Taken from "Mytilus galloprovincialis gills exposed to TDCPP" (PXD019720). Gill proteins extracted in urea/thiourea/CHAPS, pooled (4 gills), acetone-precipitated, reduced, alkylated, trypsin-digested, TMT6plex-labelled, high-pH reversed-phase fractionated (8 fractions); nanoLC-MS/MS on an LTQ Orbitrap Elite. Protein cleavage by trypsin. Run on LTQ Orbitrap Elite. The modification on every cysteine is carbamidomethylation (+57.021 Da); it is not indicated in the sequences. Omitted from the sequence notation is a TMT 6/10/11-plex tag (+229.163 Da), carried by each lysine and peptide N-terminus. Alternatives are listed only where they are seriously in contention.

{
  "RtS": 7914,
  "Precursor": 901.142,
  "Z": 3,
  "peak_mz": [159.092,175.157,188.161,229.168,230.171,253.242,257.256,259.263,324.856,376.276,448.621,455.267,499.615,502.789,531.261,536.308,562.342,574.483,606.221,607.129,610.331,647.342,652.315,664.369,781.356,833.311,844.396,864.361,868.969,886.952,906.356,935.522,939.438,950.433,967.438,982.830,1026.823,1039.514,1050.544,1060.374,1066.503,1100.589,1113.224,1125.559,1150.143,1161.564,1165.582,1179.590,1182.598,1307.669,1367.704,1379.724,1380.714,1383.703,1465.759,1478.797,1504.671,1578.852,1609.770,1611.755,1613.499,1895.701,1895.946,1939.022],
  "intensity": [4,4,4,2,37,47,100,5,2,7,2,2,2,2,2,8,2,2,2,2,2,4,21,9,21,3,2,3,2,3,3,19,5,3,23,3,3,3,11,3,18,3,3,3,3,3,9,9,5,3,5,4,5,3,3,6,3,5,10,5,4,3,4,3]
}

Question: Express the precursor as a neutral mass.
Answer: Result 2700.404 Da; calc: (m/z − 1.00728) × 3.

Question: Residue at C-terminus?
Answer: Lysine (K)

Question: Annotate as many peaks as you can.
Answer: 230.171 -> tag ion, 967.438 -> b6, 781.356 -> b5, 652.315 -> b4, 935.522 -> y6, 1066.503 -> b7, 1050.544 -> y7, 1179.590 -> y8, 664.369 -> y3, 1165.582 -> b8, 536.308 -> y2, 376.276 -> y1, 939.438 -> a6, 159.092 -> immonium W, 647.342 -> y3-NH3

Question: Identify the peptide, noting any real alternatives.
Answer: GSYDEWVVKEDGTIQCK (prob. 0.99)

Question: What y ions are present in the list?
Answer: y1, y2, y3, y6, y7 and y8.

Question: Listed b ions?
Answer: b4, b5, b6, b7 and b8.

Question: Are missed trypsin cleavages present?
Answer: 1 missed: after K9.